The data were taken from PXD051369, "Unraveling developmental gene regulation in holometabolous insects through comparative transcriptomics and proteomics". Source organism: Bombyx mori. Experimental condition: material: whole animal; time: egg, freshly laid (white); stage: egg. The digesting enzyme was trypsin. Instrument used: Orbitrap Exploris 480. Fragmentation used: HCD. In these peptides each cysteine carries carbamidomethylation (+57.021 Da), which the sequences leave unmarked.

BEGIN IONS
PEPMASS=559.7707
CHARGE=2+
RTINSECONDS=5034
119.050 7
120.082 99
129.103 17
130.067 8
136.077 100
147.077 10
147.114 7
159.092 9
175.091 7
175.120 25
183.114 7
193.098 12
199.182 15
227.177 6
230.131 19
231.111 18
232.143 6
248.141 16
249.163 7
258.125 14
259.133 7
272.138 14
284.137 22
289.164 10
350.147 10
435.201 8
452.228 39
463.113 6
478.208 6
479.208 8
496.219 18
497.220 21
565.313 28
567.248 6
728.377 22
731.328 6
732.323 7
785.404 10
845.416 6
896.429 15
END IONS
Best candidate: QFLSFPDHQ (strong)
Mods: none
Chemical formula: C52H71N13O15
Calculated monoisotopic mass: 1117.5193 Da
Precursor mass error: +6.8 ppm
Observed mass: 1117.527 Da
Order not shown by the fragments: Q1-F5, P6-D7
Ions assigned: 147.08 = y1 | 284.14 = y2 | 496.22 = y4 | 478.21 = y4-H2O | 258.13 = b2-H2O | 248.14 = a2 | 350.15 = internal-PDH | 120.08 = imm. F